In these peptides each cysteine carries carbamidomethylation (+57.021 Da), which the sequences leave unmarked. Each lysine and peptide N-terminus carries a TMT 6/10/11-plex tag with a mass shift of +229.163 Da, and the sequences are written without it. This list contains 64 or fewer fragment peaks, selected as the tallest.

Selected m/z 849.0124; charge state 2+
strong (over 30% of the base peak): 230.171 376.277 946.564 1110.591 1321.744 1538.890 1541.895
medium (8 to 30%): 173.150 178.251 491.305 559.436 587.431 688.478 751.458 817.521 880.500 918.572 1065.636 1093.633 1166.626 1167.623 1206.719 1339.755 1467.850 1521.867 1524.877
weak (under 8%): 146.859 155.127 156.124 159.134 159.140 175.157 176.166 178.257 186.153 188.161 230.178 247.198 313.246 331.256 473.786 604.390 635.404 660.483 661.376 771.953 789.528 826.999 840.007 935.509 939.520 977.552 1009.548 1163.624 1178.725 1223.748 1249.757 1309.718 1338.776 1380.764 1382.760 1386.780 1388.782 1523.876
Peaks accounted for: 230.171: cleaved tag, 376.277: y_1+, 473.786: b_4++, 491.305: y_2+, 559.436: a_1+, 587.431: b_1+, 604.390: y_3+, 660.483: a_2+, 661.376: b_7++, 688.478: b_2+, 751.458: y_4+, 789.528: a_3+, 817.521: b_3+, 840.007: prec-H2O++, 880.500: y_5+, 918.572: a_4+, 946.564: b_4+, 1009.548: y_6+, 1065.636: a_5+, 1093.633: b_5+, 1110.591: y_7+, 1178.725: a_6+, 1206.719: b_6+, 1321.744: b_7+
Best match: KTEEFLDK
Probability: 99%
Chemical formula: C69[13C]12H132N13[15N]3O22 | Calculated monoisotopic mass: 1696.0016 Da | Mass error: +5.1 ppm | Cleavages seen: 7 of 7 | Protein: Protein O-D-mannosyltransferase (Dhaf_4667, B8FXR3) | Neutral mass: 1696.010 Da | Stretches of unproven order: none

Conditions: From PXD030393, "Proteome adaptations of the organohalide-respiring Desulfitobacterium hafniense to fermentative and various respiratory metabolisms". The sample was taken from Desulfitobacterium hafniense DCB-2. Conditions of this sample: strain: DCB-2; material: cells; extract: OFF-Gel peptide fraction; fraction: 03. Cleavage enzyme: trypsin. MS2 spectra: HCD, acquired on Orbitrap Fusion Lumos.